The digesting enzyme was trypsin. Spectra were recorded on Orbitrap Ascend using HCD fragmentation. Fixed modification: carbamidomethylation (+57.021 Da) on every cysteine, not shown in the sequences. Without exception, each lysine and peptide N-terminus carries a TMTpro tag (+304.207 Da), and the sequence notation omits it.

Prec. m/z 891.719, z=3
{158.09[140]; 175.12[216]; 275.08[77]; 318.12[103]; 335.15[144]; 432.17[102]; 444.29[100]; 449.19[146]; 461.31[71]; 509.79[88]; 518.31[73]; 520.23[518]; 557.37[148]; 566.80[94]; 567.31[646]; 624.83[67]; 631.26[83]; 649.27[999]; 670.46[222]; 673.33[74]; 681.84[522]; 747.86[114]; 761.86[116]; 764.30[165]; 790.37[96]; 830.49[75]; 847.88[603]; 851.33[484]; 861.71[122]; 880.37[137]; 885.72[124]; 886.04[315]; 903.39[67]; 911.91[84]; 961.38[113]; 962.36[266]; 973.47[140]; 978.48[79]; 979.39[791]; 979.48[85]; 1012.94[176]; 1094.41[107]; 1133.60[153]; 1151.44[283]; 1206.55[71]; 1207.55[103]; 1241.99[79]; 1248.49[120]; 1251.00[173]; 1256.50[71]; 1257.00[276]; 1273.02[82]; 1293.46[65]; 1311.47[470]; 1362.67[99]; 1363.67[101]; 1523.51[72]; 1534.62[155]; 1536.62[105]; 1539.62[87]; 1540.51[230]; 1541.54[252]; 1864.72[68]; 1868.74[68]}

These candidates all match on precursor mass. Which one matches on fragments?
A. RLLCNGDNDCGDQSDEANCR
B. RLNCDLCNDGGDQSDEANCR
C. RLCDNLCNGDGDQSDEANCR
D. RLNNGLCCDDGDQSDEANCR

Candidate A.

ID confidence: 0.99
What each peak is: 158.09 y1-17, 175.12 y1, 275.08 int CN, 318.12 y2-17, 335.15 y2, 432.17 y3-17, 449.19 y3, 461.31 b1, 509.79 b6^2+, 520.23 y4, 557.37 b2-17, 567.31 b7^2+, 631.26 y5-18, 649.27 y5, 670.46 b3-17, 673.33 b9-17^2+, 681.84 b9^2+, 761.86 b10^2+, 764.30 y6, 790.37 b11^2+, 830.49 b4-17, 847.88 b12^2+, 851.33 y7, 885.72 precursor-18^3+, 886.04 precursor-17^3+, 903.39 b13-17^2+, 911.91 b13^2+, 961.38 y8-18, 962.36 y8-17, 979.39 y8, 1012.94 b15^2+, 1094.41 y9, 1133.60 b7, 1151.44 y10, 1293.46 y11-18, 1311.47 y11, 1362.67 b9, 1363.67 b9 iso1, 1523.51 y13-17